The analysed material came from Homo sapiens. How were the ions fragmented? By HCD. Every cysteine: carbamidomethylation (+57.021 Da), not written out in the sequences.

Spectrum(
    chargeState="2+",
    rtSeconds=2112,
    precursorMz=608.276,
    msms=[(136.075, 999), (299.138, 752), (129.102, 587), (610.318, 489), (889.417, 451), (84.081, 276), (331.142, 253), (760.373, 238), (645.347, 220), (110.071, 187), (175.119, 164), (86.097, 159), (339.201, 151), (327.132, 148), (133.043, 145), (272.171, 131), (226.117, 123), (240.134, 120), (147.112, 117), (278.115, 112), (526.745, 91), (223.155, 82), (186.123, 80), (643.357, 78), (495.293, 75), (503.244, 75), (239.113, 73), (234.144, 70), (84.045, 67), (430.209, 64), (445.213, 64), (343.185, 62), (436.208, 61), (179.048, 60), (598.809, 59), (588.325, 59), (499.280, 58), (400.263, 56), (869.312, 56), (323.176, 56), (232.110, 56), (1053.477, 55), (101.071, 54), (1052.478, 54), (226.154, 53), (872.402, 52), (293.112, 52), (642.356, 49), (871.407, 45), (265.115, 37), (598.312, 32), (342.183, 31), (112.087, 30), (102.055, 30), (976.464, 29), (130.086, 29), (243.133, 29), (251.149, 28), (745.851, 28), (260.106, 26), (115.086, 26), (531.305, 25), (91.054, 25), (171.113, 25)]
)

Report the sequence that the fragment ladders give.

Precursor record: m/z 608.276 | charge 2+ | neutral mass 1214.537 Da.

y ions in order from the C-terminus, measured from water plus a proton (19.018):
y1 175.119: +156.101 = R
y2 272.171: +97.052 = P
y3 400.263: +128.092 = K
y4 531.305: +131.042 = M
y5 588.325: +57.020 = G
y6 645.347: +57.022 = G
y7 760.373: +115.026 = D
y8 889.417: +129.044 = E
y9 1052.478: +163.061 = Y
MH+ exceeds the last y ion by 163.07, corresponding to Y

YYEDGGMKPR is the matched peptide, and its calculated mass is 1214.539 Da.

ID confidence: 99%
Interpreted peaks:
y1: 175.12
y2: 272.17
y3: 400.26
y4: 531.31
y5: 588.33
y6: 645.35
y6++: 323.18
y7: 760.37
y8: 889.42
y8++: 445.21
y9: 1052.48
y9++: 526.75
b2: 327.13
y8-H2O: 871.41
y8-H2O++: 436.21
a2: 299.14
int(KP): 226.15
int(YE-CO): 265.12
int(YE): 293.11
imm E-H2O: 84.05
imm K-NH3: 84.08
imm E: 102.06
imm R-NH3: 112.09
imm Y: 136.08
y9 13C: 1053.48